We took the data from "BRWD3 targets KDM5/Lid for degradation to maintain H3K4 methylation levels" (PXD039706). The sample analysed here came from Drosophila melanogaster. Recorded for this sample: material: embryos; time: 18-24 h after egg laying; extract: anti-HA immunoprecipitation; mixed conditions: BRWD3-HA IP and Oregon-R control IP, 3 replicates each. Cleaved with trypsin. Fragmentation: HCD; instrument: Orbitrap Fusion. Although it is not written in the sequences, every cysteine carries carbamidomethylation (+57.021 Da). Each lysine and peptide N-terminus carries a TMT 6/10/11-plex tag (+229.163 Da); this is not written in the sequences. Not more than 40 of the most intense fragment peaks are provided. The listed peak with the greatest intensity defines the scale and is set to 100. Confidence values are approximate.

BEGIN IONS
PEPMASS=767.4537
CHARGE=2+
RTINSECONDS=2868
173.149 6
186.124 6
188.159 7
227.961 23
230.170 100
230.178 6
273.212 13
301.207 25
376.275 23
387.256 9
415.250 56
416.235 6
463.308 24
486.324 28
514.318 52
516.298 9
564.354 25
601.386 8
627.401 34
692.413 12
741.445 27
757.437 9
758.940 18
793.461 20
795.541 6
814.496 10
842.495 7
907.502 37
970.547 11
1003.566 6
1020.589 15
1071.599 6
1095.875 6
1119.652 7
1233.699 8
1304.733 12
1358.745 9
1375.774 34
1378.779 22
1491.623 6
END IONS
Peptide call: ANVLNTQTSK (99%)
Formula: C60[13C]8H118N16[15N]2O21 | Mass error: +0.0 ppm | Bond coverage: 9 of 9 | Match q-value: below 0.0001 | Neutral mass: 1532.893 Da | Residues the ladder does not order: none
Assignments:
- 230.170: whole tag
- 273.212: a1
- 301.207: b1
- 376.275: y1
- 387.256: a2
- 415.250: b2
- 463.308: y2
- 486.324: a3
- 514.318: b3
- 564.354: y3
- 627.401: b4
- 692.413: y4
- 741.445: b5
- 758.940: prec-17(2+)
- 793.461: y5
- 814.496: a6
- 842.495: b6
- 907.502: y6
- 970.547: b7
- 1003.566: y7-17
- 1020.589: y7
- 1071.599: b8
- 1119.652: y8
- 1233.699: y9